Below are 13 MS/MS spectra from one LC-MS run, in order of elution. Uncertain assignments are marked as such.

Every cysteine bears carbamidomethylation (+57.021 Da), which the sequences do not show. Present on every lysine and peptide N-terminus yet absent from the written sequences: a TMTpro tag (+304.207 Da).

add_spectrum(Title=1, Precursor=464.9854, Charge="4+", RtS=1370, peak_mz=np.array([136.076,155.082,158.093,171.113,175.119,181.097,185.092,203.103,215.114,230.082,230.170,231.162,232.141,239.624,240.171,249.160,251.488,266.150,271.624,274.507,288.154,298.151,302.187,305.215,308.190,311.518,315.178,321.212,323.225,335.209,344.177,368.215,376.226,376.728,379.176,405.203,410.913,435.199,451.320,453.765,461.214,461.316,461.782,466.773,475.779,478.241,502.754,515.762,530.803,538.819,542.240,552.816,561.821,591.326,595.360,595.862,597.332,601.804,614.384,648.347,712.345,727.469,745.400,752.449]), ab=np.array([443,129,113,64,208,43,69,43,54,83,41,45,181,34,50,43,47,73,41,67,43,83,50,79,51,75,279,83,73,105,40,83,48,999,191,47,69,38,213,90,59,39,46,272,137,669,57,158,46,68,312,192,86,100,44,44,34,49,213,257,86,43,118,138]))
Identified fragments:
175.119 y1
232.141 y2
379.176 y3
542.240 y4
271.624 y4^2
712.345 y6
405.203 y7^2
461.316 b1
231.162 b1^2
335.209 b3^2
601.804 b8^2
158.093 y1-NH3
215.114 y2-NH3
315.178 y3-CH4SO
478.241 y4-CH4SO
239.624 y4-CH4SO^2
591.326 y5-CH4SO
648.347 y6-CH4SO
745.400 y7-CH4SO
752.449 b4-H3PO4
376.728 b4-H3PO4^2
475.779 b6-H3PO4^2
515.762 b6-H2O^2
552.816 b8-H3PO4^2
155.082 int. PG
171.113 int. GI
136.076 imm(Y)
305.215 intact tag
Call: RAHT[+79.9663]PTPGIYM[+15.9949]GR [confident]
Theoretical neutral mass: 1855.9089 Da
Mass error: +1.9 ppm
Matched intensity: 67%
Precursor neutral mass: 1855.912 Da

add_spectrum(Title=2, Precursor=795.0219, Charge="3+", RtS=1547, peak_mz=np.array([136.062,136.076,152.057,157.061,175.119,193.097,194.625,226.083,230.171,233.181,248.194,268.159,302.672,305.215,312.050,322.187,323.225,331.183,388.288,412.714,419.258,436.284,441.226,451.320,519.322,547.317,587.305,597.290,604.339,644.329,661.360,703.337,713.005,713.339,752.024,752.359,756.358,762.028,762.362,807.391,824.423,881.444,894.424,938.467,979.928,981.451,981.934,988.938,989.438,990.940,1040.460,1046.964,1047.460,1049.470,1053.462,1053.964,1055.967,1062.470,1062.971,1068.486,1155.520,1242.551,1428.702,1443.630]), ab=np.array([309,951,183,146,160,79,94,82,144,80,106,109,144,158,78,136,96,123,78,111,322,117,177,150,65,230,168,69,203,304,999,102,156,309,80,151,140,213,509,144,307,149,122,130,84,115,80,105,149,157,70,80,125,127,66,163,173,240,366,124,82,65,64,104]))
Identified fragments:
322.187 y2
268.159 y4^2
419.258 b1
547.317 b2
604.339 b3
661.360 b4
824.423 b5
881.444 b6
938.467 b7
302.672 y5-H3PO4^2
331.183 y6-H3PO4^2
412.714 y7-H3PO4^2
587.305 b3-NH3
644.329 b4-NH3
807.391 b5-NH3
1443.630 b13-NH3
519.322 a2
762.028 precursor-H3PO4^3
136.076 imm(Y)
305.215 intact tag
762.362 precursor-H3PO4^3 M+1
Call: NQGGYGGSSSSSSYGS[+79.9663]GRRF picked at isotope +1 [unlikely]; else NQGGYGGSSSSSS[+79.9663]YGSGRRF picked at isotope +1 [unlikely]; else NQGGYGGSSSSS[+79.9663]SYGSGRRF picked at isotope +1 [unlikely]; else NQGGYGGSSSS[+79.9663]SSYGSGRRF picked at isotope +1 [unlikely]
Precursor neutral mass: 2382.044 Da (M+1 peak)

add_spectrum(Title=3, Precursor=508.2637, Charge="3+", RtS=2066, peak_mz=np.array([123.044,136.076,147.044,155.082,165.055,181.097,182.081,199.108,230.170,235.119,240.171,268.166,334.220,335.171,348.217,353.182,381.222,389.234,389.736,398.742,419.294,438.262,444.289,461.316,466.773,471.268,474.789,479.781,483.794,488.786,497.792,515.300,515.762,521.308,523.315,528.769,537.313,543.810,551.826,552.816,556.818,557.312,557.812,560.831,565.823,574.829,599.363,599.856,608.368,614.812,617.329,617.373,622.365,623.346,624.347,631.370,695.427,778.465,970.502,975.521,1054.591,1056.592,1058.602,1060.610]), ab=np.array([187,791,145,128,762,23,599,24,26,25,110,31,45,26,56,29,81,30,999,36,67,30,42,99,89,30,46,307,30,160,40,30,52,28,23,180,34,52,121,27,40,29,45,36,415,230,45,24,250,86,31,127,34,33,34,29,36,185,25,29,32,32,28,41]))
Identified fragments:
182.081 y1
461.316 b1
695.427 b3
348.217 b3^2
614.812 b8^2
778.465 b4-H3PO4
389.736 b4-H3PO4^2
438.262 b5-H3PO4^2
488.786 b6-H3PO4^2
528.769 b6-H2O^2
537.313 b7-H3PO4^2
565.823 b8-H3PO4^2
622.365 b9-H3PO4^2
155.082 int. PG
181.097 int. PT-H2O
199.108 int. PT
235.119 int. PH
268.166 int. PGI
353.182 int. PTPG
136.076 imm(Y)
Call: RPHT[+79.9663]PTPGIY [probable]
Theoretical neutral mass: 1521.7666 Da
Mass error: +1.8 ppm
Matched intensity: 53%
Precursor neutral mass: 1521.769 Da
Termini: one end was not made by the enzyme

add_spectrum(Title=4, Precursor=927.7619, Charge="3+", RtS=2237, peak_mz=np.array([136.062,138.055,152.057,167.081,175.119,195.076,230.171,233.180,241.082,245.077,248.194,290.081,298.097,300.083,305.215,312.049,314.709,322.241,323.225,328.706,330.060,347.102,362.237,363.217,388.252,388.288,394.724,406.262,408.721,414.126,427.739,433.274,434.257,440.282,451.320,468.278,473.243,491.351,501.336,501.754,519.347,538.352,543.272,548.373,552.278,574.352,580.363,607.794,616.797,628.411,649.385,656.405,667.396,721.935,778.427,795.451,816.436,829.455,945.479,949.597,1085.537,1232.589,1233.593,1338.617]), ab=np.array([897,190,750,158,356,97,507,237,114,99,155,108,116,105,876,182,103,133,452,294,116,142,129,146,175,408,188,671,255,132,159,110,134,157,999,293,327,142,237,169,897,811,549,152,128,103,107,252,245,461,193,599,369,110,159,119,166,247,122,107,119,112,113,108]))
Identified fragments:
451.320 y1
580.363 y2
667.396 y3
945.479 y5
473.243 y5^2
501.754 y6^2
433.274 b1
649.385 y3-H2O
305.215 intact tag
Call: QVTRDY[+79.9663]DEEEQGYDSEK picked at isotope +2 [possible]; else QVTRDYDEEEQGY[+79.9663]DSEK picked at isotope +2 [unlikely]; else QVT[+79.9663]RDYDEEEQGYDSEK picked at isotope +2 [unlikely]
Precursor neutral mass: 2780.264 Da (M+2 peak)

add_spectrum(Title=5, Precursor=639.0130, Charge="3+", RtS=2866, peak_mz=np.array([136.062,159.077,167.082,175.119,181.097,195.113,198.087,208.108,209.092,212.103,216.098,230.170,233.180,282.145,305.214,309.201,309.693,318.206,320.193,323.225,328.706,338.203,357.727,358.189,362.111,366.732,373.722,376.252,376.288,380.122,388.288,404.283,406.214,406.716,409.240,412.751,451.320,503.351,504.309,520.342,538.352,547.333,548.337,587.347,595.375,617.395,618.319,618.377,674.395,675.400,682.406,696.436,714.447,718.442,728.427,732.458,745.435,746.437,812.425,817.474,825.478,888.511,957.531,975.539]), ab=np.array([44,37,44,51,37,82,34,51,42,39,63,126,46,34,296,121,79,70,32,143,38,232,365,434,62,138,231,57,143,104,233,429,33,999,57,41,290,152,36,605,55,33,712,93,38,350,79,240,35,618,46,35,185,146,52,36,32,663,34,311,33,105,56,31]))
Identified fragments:
451.320 y1
538.352 y2
318.206 y3^2
732.458 y4
366.732 y4^2
404.283 b1
503.351 b2
618.377 b3
675.400 b4
746.437 b5
817.474 b6
888.511 b7
520.342 y2-H2O
617.395 y3-H2O
309.201 y3-H2O^2
309.693 y3-NH3^2
714.447 y4-H2O
357.727 y4-H2O^2
728.427 b5-H2O
957.531 b8-H3PO4
376.288 a1
718.442 a5
195.113 int. PP
282.145 int. PPS
305.214 intact tag
Call: VVN[+0.9840]GAAAS[+79.9663]QPPSK [possible]
Precursor neutral mass: 1914.017 Da

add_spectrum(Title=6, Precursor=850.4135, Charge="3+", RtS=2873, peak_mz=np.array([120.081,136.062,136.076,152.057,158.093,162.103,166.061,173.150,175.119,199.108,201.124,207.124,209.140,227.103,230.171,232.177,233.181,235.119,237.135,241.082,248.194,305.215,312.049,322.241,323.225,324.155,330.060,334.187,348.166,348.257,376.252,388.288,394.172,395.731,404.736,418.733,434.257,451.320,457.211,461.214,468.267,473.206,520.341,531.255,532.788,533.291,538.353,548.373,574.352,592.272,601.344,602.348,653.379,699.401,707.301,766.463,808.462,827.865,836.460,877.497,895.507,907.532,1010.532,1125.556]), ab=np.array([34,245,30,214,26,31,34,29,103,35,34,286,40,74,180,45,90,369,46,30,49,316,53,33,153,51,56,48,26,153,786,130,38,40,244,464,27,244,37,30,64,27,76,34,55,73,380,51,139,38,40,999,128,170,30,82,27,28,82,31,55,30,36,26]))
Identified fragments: no assignments
Call: none found
Precursor neutral mass: 2548.219 Da

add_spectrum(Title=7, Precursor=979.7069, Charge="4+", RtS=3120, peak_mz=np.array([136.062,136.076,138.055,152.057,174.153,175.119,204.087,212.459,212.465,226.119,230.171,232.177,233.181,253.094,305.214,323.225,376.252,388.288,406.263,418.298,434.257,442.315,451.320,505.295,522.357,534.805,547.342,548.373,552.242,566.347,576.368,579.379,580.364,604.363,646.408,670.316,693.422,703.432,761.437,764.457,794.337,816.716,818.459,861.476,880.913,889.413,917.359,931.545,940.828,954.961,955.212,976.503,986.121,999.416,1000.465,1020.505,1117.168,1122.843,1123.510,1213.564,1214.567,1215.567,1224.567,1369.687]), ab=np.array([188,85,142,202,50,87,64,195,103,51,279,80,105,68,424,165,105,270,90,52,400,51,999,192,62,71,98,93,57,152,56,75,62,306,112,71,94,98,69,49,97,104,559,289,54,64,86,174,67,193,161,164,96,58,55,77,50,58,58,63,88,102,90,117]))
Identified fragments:
451.320 y1
566.347 y2
861.476 y5
976.503 y6
889.413 y13^2
434.257 b1
505.295 b2
604.363 b3
703.432 b4
818.459 b5
931.545 b6
534.805 b7^2
1369.687 b10
880.913 y13-NH3^2
406.263 a1
576.368 a3
253.094 int. HD
305.214 intact tag
Call: EAVVDLHADDS[+79.9663]RISEDETERNGDDGTHDK picked at isotope +2 [possible]; else EAVVDLHADDSRIS[+79.9663]EDETERNGDDGTHDK picked at isotope +2 [unlikely]; else EAVVDLHADDS[+79.9663]RISEDETERN[+0.9840]GDDGTHDK picked at isotope +1 [unlikely]
Precursor neutral mass: 3914.798 Da (M+2 peak)

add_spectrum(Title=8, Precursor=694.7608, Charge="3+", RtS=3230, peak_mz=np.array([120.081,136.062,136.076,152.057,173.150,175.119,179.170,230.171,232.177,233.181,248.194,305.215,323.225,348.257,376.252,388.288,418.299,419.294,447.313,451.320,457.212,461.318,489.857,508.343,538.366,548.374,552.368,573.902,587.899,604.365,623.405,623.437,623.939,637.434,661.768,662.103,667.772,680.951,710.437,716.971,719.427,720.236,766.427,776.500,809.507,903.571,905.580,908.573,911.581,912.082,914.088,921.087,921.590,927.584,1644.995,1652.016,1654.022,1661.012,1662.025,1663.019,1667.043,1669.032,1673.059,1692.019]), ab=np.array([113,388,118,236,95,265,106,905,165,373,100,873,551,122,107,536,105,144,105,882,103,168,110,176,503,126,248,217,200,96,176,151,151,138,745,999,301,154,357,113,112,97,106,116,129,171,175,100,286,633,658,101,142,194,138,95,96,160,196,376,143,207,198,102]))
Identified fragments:
451.320 y1
552.368 y2
623.405 y3
710.437 y4
809.507 y5
908.573 y6
461.318 b1
447.313 b2^2
538.366 b4-H3PO4^2
587.899 b5-H3PO4^2
637.434 b6-H3PO4^2
680.951 b7-H3PO4^2
661.768 precursor-H3PO4^3
305.215 intact tag
662.103 precursor-H3PO4^3 M+1
Call: RKIS[+79.9663]VVSATK picked at isotope +1 [confident]
Theoretical neutral mass: 2080.2591 Da
Matched intensity: 36%
Precursor neutral mass: 2081.261 Da (M+1 peak)

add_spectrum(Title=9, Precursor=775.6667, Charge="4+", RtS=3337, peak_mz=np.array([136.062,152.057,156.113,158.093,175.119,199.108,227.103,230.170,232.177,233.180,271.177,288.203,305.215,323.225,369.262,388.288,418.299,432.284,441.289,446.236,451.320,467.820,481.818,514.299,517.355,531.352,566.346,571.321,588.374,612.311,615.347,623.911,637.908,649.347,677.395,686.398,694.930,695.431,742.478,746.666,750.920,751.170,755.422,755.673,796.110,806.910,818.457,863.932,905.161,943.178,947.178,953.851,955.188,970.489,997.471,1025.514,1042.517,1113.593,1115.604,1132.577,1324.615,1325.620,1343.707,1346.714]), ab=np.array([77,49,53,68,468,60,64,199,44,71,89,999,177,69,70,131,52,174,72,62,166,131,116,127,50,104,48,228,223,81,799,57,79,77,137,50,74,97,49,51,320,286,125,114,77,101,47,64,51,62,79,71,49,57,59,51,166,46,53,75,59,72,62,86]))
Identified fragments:
175.119 y1
288.203 y2
514.299 y4
615.347 y5
1042.517 y9
369.262 b1^2
158.093 y1-NH3
271.177 y2-NH3
432.284 b3-H3PO4^2
481.818 b4-H3PO4^2
531.352 b5-H3PO4^2
588.374 b6-H3PO4^2
637.908 b7-H3PO4^2
694.930 b8-H3PO4^2
199.108 int. PT
227.103 int. PE
305.215 intact tag
695.431 b8-H3PO4^2 M+1
Call: KGS[+79.9663]VVNVNPTNTRPQSDTPEIR picked at isotope +2 [probable]
Theoretical neutral mass: 3096.6214 Da
Matched intensity: 49%
Precursor neutral mass: 3098.638 Da (M+2 peak)

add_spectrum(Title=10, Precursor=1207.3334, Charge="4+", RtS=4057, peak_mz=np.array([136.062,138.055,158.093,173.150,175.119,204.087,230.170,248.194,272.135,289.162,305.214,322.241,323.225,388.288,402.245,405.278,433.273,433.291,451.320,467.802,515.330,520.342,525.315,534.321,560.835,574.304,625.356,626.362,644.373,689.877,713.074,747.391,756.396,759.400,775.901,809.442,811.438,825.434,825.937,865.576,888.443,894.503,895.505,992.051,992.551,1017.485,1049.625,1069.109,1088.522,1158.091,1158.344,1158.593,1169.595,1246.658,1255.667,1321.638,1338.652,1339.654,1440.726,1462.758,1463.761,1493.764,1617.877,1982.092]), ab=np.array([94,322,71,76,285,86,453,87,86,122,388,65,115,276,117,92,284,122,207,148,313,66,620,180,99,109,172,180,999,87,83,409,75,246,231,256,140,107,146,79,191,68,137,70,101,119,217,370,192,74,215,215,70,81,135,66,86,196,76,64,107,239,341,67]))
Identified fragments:
175.119 y1
289.162 y2
402.245 y3
515.330 y4
644.373 y5
759.400 y6
888.443 y7
1017.485 y8
1088.522 y9
1617.877 y11
809.442 y11^2
1069.109 y13^2
713.074 y13^3
1255.667 y16^2
433.273 b1
865.576 b2
433.291 b2^2
574.304 b4^2
158.093 y1-NH3
272.135 y2-NH3
626.362 y5-H2O
1246.658 y16-H2O^2
467.802 b3-H3PO4^2
1049.625 b4-H3PO4
525.315 b4-H3PO4^2
560.835 b5-H3PO4^2
625.356 b6-H3PO4^2
689.877 b7-H3PO4^2
1493.764 b8-H3PO4
747.391 b8-H3PO4^2
775.901 b9-H3PO4^2
825.434 b10-H3PO4^2
405.278 a1
520.342 int. SK
305.214 intact tag
825.937 b10-H3PO4^2 M+1
Call: QKS[+79.9663]DAEEDGVTGS[+79.9663]QDEEDSKPKAEEDEILNR picked at isotope +1 [likely]; else QKS[+79.9663]DAEEDGVT[+79.9663]GSQDEEDSKPKAEEDEILNR picked at isotope +1 [unlikely]
Precursor neutral mass: 4825.304 Da (M+1 peak)

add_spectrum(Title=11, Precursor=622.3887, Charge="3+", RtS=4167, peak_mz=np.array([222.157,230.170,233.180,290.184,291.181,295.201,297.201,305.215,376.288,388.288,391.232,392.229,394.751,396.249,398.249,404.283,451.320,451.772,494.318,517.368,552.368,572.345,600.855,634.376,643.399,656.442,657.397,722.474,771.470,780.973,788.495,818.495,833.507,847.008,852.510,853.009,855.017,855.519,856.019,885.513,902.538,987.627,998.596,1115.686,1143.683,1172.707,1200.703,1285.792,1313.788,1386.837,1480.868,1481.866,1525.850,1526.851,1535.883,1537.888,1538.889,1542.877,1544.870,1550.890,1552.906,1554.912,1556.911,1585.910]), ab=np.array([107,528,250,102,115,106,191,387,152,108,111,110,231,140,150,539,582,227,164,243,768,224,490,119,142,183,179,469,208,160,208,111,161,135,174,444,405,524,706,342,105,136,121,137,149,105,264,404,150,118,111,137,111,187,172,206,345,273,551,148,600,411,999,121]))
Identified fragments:
451.320 y1
552.368 y2
722.474 y4
404.283 b1
517.368 b2
788.495 b4
394.751 b4^2
902.538 b5
451.772 b5^2
1143.683 b7
572.345 b7^2
1200.703 b8
600.855 b8^2
1313.788 b9
657.397 b9^2
833.507 y5-NH3
656.442 b3-NH3
771.470 b4-NH3
885.513 b5-NH3
998.596 b6-NH3
376.288 a1
1115.686 a7
1172.707 a8
1285.792 a9
305.215 intact tag
Call: VLRDNIQGITK [confident]
Theoretical neutral mass: 1864.1391 Da
Mass error: +2.8 ppm
Matched intensity: 42%
Precursor neutral mass: 1864.144 Da

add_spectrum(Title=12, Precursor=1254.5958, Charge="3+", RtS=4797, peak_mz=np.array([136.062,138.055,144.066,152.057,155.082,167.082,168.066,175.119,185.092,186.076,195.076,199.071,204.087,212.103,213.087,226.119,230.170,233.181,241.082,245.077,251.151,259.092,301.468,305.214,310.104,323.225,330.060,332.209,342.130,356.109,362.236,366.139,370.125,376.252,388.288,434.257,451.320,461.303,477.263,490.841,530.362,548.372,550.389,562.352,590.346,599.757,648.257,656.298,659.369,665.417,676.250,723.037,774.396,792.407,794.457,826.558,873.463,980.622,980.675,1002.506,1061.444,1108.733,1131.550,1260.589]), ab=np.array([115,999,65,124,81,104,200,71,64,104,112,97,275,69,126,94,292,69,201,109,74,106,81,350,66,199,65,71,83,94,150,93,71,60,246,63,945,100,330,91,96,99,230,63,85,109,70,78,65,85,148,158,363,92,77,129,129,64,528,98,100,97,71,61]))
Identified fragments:
451.320 y1
980.675 y3
490.841 y3^2
1108.733 y5
362.236 b1
477.263 b2
590.346 b3
659.369 b4-H3PO4
774.396 b5-H3PO4
873.463 b6-H3PO4
1002.506 b7-H3PO4
1131.550 b8-H3PO4
1260.589 b9-H3PO4
562.352 a3
226.119 int. GAP
305.214 intact tag
Call: GDLS[+79.9663]DVEEEEEEEM[+15.9949]DVDEATGAPKK picked at isotope +2 [probable]
Theoretical neutral mass: 3758.7427 Da
Matched intensity: 36%
Precursor neutral mass: 3760.766 Da (M+2 peak)

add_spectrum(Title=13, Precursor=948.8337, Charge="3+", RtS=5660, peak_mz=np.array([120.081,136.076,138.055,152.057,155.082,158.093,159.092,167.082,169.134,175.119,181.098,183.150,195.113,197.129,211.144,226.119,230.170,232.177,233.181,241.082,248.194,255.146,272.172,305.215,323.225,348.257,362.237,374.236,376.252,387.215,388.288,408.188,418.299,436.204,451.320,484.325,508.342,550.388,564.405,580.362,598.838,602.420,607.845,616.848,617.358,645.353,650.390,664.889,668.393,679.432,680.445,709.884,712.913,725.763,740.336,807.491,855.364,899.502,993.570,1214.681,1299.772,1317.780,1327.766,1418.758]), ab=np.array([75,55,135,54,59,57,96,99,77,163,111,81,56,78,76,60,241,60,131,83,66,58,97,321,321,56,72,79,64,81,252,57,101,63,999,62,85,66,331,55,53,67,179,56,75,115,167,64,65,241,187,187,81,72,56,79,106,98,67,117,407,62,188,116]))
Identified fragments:
451.320 y1
564.405 y2
679.432 y3
807.491 y4
993.570 y5
1418.758 y10
709.884 y10^2
436.204 b4^2
387.215 b4-H3PO4^2
1214.681 b9-H3PO4
607.845 b9-H3PO4^2
1327.766 b10-H3PO4
712.913 b11-H3PO4^2
159.092 imm(W)
305.215 intact tag
Call: S[+79.9663]ENRVVVSGLPPSGSWQDLK picked at isotope +1 [probable]
Theoretical neutral mass: 2842.4876 Da
Matched intensity: 39%
Precursor neutral mass: 2843.479 Da (M+1 peak)

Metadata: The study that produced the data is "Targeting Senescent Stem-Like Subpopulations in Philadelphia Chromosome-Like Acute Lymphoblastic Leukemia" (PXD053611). The biological source of the sample is Mus musculus. The study looks for mechanisms of therapeutic escape in CRLF2-rearranged Ph-like acute lymphoblastic leukemia patient-derived xenografts treated in vivo with the JAK inhibitor ruxolitinib. Leukemia cells harvested at five treatment timepoints from two xenograft models were combined in one TMT16 phosphoproteomics pool. The pool was fractionated, and each run is one fraction. Recorded for this sample: run type: fraction series; material: leukemia cells from xenograft; health: CRLF2-rearranged Ph-like B-cell acute lymphoblastic leukemia; treatment: ruxolitinib in vivo; extract: TiO2 phosphopeptide enrichment; mixed channels: ruxolitinib 0, 3, 7, 28, 56 days in two xenograft models; fraction: 11. Proteins were subjected to digestion with trypsin. Acquisition details: instrument Q Exactive HF, fragmentation HCD.